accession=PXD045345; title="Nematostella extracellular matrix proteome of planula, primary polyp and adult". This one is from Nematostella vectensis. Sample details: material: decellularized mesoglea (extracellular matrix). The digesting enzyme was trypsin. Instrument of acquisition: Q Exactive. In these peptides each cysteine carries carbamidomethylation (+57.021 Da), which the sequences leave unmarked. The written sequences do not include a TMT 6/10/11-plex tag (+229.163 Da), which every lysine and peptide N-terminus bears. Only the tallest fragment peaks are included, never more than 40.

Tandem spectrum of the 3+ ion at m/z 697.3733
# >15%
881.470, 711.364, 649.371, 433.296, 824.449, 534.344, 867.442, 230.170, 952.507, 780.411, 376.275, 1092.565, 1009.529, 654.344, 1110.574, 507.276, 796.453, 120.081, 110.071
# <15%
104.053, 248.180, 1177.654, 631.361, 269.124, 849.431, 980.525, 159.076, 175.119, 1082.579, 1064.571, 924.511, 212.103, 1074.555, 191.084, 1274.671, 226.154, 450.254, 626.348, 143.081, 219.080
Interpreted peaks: 376.275 (y1 +K), 433.296 (y2 +G), 534.344 (y3 +T), 649.371 (y4 +D), 780.411 (y5 +M), 867.442 (y6 +S), 980.525 (y7 +L), 450.254 (b2 +GY), 507.276 (b3 +G), 654.344 (b4 +F), 711.364 (b5 +G), 824.449 (b6 +L), 881.470 (b7 +G), 952.507 (b8 +A), 1009.529 (b9 +G), 1110.574 (b10 +T), 631.361 (y4-H2O), 849.431 (y6-H2O), 1092.565 (b10-H2O), 626.348 (a4), 796.453 (a6), 924.511 (a8), 1082.579 (a10), 159.076 (internal-GT), 191.084 (internal-SM-CO), 219.080 (internal-SM), 104.053 (immonium M), 120.081 (immonium F), 230.170 (intact tag)
Proposed peptide: GYGFGLGAGTLSMDTGK
Reliability: confident, 99%
Modified residues: only the fixed ones
Theoretical neutral mass: 2089.0920 Da
Mass error: +2.9 ppm
Explained intensity: 89%
Bonds covered: 15 of 16
Precursor neutral mass: 2089.098 Da
Order not fixed by the main ion series: G1-Y2